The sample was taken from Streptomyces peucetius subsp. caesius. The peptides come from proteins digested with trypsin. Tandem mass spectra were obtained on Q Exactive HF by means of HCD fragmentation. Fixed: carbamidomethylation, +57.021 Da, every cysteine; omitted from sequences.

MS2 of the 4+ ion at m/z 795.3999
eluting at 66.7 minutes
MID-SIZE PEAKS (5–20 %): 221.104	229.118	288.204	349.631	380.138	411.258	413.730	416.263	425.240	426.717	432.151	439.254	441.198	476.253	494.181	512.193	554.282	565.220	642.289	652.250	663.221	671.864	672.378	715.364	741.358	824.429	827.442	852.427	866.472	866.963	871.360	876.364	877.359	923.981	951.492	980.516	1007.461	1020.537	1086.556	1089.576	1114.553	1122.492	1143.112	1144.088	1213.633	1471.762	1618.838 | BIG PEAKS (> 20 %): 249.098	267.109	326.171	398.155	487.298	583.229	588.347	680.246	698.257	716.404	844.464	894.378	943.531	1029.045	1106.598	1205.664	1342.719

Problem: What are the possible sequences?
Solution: EHMNADPVLDPLDLFEHVYVQQTAQLR (prob. 99%)

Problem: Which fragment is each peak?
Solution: 288.20 (y2), 416.26 (y3), 487.30 (y4), 588.35 (y5), 716.40 (y6), 844.46 (y7), 943.53 (y8), 1106.60 (y9), 1205.66 (y10), 1342.72 (y11), 671.86 (y11++), 1471.76 (y12), 1618.84 (y13), 866.47 (y14++), 923.98 (y15++), 980.52 (y16++), 1029.05 (y17++), 1086.56 (y18++), 1143.11 (y19++), 267.11 (b2), 398.16 (b3), 512.19 (b4), 583.23 (b5), 698.26 (b6), 349.63 (b6++), 894.38 (b8), 1007.46 (b9), 1122.49 (b10), 827.44 (y7-NH3), 413.73 (y7-H2O++), 1089.58 (y9-NH3), 1020.54 (y17-NH3++), 249.10 (b2-H2O), 380.14 (b3-H2O), 494.18 (b4-H2O), 565.22 (b5-H2O), 680.25 (b6-H2O), 876.36 (b8-H2O), 877.36 (b8-NH3), 229.12 (internal-LD), 326.17 (internal-LDP), 425.24 (internal-DPVL), 439.25 (internal-LDPL), 441.20 (internal-DPLD), 715.36 (internal-PLDLFE)